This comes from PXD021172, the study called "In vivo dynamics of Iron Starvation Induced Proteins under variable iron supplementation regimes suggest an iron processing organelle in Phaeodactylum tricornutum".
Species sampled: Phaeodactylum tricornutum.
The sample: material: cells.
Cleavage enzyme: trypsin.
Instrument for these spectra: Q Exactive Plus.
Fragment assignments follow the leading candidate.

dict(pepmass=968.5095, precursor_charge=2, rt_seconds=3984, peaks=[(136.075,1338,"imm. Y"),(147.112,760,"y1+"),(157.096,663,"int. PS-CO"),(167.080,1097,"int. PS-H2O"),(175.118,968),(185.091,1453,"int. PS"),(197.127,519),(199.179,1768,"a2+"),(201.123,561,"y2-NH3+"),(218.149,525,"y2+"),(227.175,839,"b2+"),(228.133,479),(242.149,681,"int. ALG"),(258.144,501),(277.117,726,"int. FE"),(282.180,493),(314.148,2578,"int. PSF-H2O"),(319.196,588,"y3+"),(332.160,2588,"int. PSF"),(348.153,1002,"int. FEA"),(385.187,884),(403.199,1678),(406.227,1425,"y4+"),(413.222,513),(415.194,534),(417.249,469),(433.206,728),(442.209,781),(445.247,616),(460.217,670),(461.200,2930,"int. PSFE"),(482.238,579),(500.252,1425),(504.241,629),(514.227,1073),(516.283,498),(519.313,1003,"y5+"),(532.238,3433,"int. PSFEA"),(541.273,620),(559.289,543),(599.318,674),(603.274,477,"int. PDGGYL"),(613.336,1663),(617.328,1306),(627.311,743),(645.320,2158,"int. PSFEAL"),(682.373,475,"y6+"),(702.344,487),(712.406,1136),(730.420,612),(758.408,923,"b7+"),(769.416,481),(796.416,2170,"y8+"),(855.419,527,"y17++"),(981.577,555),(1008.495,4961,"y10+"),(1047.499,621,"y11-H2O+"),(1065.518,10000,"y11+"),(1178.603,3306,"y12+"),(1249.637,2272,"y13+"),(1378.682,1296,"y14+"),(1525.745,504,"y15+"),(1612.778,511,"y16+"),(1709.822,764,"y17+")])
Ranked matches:
1. LLPSFEALGPDGGYLSTAK	very high, 99%
Molecular formula: C89H138N20O28
Theoretical neutral mass: 1934.9989 Da
Explained intensity: 71%
Backbone bonds with an ion: 15 of 18
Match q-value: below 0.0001
From protein: Calmodulin (PHATRDRAFT_30394, B7GAU1)
Taxon: Phaeodactylum tricornutum
Order taken from the database: P10-D11